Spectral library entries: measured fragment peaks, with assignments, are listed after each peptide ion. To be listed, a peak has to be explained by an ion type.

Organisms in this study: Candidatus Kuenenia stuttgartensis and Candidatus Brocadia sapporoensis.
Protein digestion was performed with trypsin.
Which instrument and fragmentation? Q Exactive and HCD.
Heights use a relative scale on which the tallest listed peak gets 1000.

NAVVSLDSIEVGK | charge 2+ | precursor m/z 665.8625
129.102: 76 y1-H2O
130.086: 33 y1-NH3
143.118: 29 int(AV-CO)
147.112: 44 y1
158.092: 644 a2
171.112: 34 int(AV)
171.149: 126 int(VV-CO)
173.128: 57 int(SL-CO)
186.087: 803 b2
186.123: 49 y2-H2O
187.107: 54 y2-NH3
199.143: 65 int(VV)
201.123: 93 int(SL)
204.134: 206 y2
229.118: 28 int(LD)
243.133: 30 int(IE)
257.160: 128 a3
267.144: 131 b3-H2O
268.128: 213 b3-NH3
285.155: 1000 b3
298.139: 85 int(SLD-H2O)
303.202: 253 y3
312.154: 27 int(SIE-H2O)
316.149: 113 int(SLD)
330.165: 68 int(SIE)
384.223: 42 b4
403.181: 63 int(SLDS)
414.234: 104 y4-H2O
415.217: 49 y4-NH3
429.233: 35 int(LDSI)
432.244: 225 y4
445.192: 91 int(DSIE)
545.328: 65 y5
632.360: 147 y6
747.386: 135 y7
860.470: 88 y8
947.502: 320 y9
1046.570: 274 y10
1145.638: 71 y11
Conf.: 99%

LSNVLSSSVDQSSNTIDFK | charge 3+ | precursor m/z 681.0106
147.077: 128 int(SS-CO)
147.113: 521 y1
159.114: 293 int(SV-CO)
169.098: 119 int(SV-H2O)
173.129: 557 a2
175.072: 118 int(SS)
185.166: 132 int(VL-CO)
186.124: 341 int(NV-CO)
187.108: 166 int(SV)
187.145: 176 int(TI-CO)
201.124: 604 b2
202.083: 352 int(SN)
213.162: 124 int(VL)
214.119: 249 int(NV)
215.140: 116 int(TI)
216.099: 200 int(QS)
229.119: 313 int(ID)
244.094: 475 int(DQ)
283.143: 127 int(SNV-H2O)
294.182: 1000 y2
297.157: 224 b3-H2O
301.152: 395 int(SNV)
315.168: 572 b3
327.203: 117 int(NVL)
343.164: 145 int(VDQ)
386.242: 495 a4
409.210: 645 y3
414.237: 573 b4
522.298: 215 y4
527.321: 194 b5
623.347: 232 y5
737.386: 209 y6
911.445: 625 y8
1022.484: 224 y9-NH3
1154.536: 286 y10
Conf.: 99%

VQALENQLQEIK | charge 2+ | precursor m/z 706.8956
101.072: 108 immonium Q
102.056: 104 immonium E
129.103: 477 y1-H2O
130.087: 207 y1-NH3
147.113: 327 y1
200.140: 96 a2
211.109: 380 b2-NH3
228.135: 1000 b2
260.198: 125 y2
299.172: 488 b3
371.234: 89 y3-H2O
517.302: 131 y4
630.385: 122 y5
872.485: 161 y7
1001.529: 188 y8
1114.618: 125 y9
1185.650: 276 y10
Conf.: 99%

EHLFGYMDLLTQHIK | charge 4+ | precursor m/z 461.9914
129.103: 107 y1-H2O
130.087: 109 y1-NH3
136.076: 1000 immonium Y
147.113: 96 y1
249.100: 311 b2-H2O
260.197: 102 y2
267.110: 273 b2
360.160: 44 int(MDL)
362.184: 98 b3-H2O
367.175: 150 int(TQH)
370.228: 43 y6++
380.195: 147 b3
397.257: 147 y3
480.259: 108 int(LTQH)
508.294: 40 y4-NH3
525.318: 69 y4
556.294: 62 a5
566.278: 73 b5-H2O
584.286: 146 b5
626.364: 335 y5
719.355: 53 a6
739.447: 205 y6
747.343: 114 b6
967.562: 52 y8
Conf.: 99%

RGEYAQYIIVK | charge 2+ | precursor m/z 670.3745
101.072: 60 immonium Q
101.108: 18 immonium K
102.056: 25 immonium E
129.103: 486 y1-H2O
130.087: 324 y1-NH3
136.076: 1000 immonium Y
147.113: 576 y1
185.166: 84 int(IV-CO)
199.182: 20 int(II-CO)
213.161: 37 int(IV)
227.176: 25 int(II)
228.172: 62 y2-H2O
246.182: 363 y2
249.161: 95 int(YI-CO)
265.119: 24 int(EY-CO)
277.155: 59 int(YI)
289.141: 43 b5++
293.113: 19 int(EY)
343.174: 27 b3
353.171: 126 b6++
359.267: 101 y3
434.703: 144 b7++
472.352: 20 y4
491.245: 29 b8++
506.239: 39 b4
577.276: 89 b5
677.338: 23 a6
688.308: 27 b6-NH3
705.334: 548 b6
840.404: 137 a7
851.369: 39 b7-NH3
868.398: 620 b7
953.488: 240 a8
964.461: 34 b8-NH3
981.483: 463 b8
1066.572: 252 a9
1094.568: 247 b9
1165.640: 105 y10-H2O
1193.640: 62 b10
Conf.: 99%